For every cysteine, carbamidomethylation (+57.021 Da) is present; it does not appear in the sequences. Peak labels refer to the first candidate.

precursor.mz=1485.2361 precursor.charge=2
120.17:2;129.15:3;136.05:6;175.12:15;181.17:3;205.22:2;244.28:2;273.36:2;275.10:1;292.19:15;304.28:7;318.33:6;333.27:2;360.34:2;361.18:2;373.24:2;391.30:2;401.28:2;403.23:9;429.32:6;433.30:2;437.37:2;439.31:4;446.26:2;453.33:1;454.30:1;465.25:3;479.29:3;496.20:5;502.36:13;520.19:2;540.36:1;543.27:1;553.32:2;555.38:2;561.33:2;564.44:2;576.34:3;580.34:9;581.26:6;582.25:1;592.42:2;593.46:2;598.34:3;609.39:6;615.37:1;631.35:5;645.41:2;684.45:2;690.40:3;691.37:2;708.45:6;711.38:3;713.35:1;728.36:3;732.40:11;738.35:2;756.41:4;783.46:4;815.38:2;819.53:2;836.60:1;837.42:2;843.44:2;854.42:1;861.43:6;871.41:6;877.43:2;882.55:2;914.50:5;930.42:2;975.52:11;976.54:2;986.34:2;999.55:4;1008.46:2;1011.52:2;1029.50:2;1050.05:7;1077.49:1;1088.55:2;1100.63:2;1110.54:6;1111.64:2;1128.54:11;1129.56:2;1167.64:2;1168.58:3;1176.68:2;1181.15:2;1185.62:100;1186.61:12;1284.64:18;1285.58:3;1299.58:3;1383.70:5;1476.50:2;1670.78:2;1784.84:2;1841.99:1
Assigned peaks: 175.12: y(1); 304.28: y(2); 403.23: y(3); 502.36: y(4); 631.35: y(5); 732.40: y(6); 861.43: y(7); 975.52: y(8); 1088.55: y(9); 1185.62: y(10); 1284.64: y(11); 1383.70: y(12); 1670.78: y(14); 1050.05: y(18)++; 292.19: b(2); 439.31: b(3); 496.20: b(4); 609.39: b(5); 756.41: b(6); 871.41: b(7); 999.55: b(8); 1128.54: b(9); 1299.58: b(11); 479.29: b(4)-NH3; 854.42: b(7)-NH3; 1110.54: b(9)-H2O; 728.36: a(6); 976.54: y(8) M+1; 1129.56: b(9) M+1; 1186.61: y(10) M+1; 1285.58: y(11) M+1
Potential peptides:
1. YQFGLFDKEGNWTVVPINETEVVER (0.99)
Chemical formula: C136H201N33O42; Theoretical neutral mass: 2968.4607 Da; Error: -1.0 ppm; Intensity explained: 65%; Backbone bonds with an ion: 21 of 24; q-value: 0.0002

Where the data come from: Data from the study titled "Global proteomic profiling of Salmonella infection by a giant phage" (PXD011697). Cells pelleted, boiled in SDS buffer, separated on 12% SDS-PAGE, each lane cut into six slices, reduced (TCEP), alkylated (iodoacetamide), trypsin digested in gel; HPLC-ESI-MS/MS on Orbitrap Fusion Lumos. Sample conditions: organism: Salmonella enterica serovar Typhimurium; material: cells; medium: M9CA medium with glucose. Cleaved with trypsin. Spectra from Orbitrap Fusion Lumos. Fragments were measured at unit resolution, so match them within 0.5 m/z.